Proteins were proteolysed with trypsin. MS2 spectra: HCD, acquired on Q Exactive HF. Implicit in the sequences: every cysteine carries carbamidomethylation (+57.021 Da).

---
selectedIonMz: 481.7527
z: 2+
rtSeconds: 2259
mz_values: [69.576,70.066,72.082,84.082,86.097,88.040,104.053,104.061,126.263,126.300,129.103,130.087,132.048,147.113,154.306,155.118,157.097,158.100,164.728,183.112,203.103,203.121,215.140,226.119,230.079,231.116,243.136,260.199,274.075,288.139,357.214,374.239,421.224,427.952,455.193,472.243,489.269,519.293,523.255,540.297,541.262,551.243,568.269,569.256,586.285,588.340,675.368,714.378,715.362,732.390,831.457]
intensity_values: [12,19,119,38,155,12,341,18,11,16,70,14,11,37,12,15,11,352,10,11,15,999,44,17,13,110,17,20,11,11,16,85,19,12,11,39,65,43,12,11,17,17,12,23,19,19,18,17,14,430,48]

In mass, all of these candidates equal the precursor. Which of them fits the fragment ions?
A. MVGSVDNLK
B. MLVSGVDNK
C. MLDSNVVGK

Final answer: A, MVGSVDNLK. Counting the matched b and y ions gives 10 for A, 2 for B and 2 for C.

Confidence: firm, 99%
Peaks accounted for: {"imm. V": 72.082, "imm. K-NH3": 84.082, "imm. L/I": 86.097, "imm. D": 88.040, "imm. M": 104.053, "y1-H2O": 129.103, "y1-NH3": 130.087, "y1": 147.113, "int. VG": 157.097, "a2": 203.121, "int. DN": 230.079, "b2": 231.116, "y2": 260.199, "b3": 288.139, "y3-NH3": 357.214, "y3": 374.239, "y4-NH3": 472.243, "y4": 489.269, "y5": 588.340, "y6": 675.368, "y7-H2O": 714.378, "y7-NH3": 715.362, "y7": 732.390, "y8": 831.457}